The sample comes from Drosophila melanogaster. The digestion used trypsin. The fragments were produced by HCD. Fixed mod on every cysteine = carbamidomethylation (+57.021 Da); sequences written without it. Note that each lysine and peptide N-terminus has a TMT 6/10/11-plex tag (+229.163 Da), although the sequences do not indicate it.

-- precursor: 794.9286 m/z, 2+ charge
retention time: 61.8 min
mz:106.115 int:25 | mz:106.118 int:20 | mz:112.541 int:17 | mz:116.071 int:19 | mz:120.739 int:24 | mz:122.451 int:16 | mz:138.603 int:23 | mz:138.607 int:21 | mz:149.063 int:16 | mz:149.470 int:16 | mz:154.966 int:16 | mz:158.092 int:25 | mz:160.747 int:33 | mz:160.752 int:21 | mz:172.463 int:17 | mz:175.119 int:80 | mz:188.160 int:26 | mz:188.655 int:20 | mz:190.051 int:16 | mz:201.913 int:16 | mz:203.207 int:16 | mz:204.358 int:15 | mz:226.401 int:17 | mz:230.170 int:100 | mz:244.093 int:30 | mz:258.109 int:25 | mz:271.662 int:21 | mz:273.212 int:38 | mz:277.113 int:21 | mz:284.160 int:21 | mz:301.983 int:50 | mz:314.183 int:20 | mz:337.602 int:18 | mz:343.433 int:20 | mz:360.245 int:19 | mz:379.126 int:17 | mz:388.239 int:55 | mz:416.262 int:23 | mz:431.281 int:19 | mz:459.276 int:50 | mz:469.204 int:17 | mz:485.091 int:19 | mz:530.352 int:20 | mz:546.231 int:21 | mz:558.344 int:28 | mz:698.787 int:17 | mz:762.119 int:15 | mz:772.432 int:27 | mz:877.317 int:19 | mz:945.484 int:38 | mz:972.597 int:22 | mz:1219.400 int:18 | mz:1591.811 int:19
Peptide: ASAVGSDQVEQLR 99%
Theoretical neutral mass: 1587.8419 Da | Mass error: +0.4 ppm | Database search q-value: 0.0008 | Neutral mass: 1587.843 Da | Residues whose order the peaks leave open: A1-S2, G5-D7, V9-E10, Q11-L12
Explained peaks:
mz:106.115 int:25 (?) | mz:106.118 int:20 (?) | mz:112.541 int:17 (?) | mz:116.071 int:19 (?) | mz:120.739 int:24 (?) | mz:122.451 int:16 (?) | mz:138.603 int:23 (?) | mz:138.607 int:21 (?) | mz:149.063 int:16 (?) | mz:149.470 int:16 (?) | mz:154.966 int:16 (?) | mz:158.092 int:25 (y_1-NH3) | mz:160.747 int:33 (?) | mz:160.752 int:21 (?) | mz:172.463 int:17 (?) | mz:175.119 int:80 (y_1) | mz:188.160 int:26 (?) | mz:188.655 int:20 (?) | mz:190.051 int:16 (?) | mz:201.913 int:16 (?) | mz:203.207 int:16 (?) | mz:204.358 int:15 (?) | mz:226.401 int:17 (?) | mz:230.170 int:100 (intact tag) | mz:244.093 int:30 (?) | mz:258.109 int:25 (?) | mz:271.662 int:21 (?) | mz:273.212 int:38 (a_1) | mz:277.113 int:21 (?) | mz:284.160 int:21 (?) | mz:301.983 int:50 (?) | mz:314.183 int:20 (?) | mz:337.602 int:18 (?) | mz:343.433 int:20 (?) | mz:360.245 int:19 (a_2) | mz:379.126 int:17 (?) | mz:388.239 int:55 (b_2) | mz:416.262 int:23 (y_3) | mz:431.281 int:19 (a_3) | mz:459.276 int:50 (b_3) | mz:469.204 int:17 (?) | mz:485.091 int:19 (?) | mz:530.352 int:20 (a_4) | mz:546.231 int:21 (?) | mz:558.344 int:28 (b_4) | mz:698.787 int:17 (?) | mz:762.119 int:15 (?) | mz:772.432 int:27 (y_6) | mz:877.317 int:19 (?) | mz:945.484 int:38 (b_8) | mz:972.597 int:22 (?) | mz:1219.400 int:18 (?) | mz:1591.811 int:19 (?)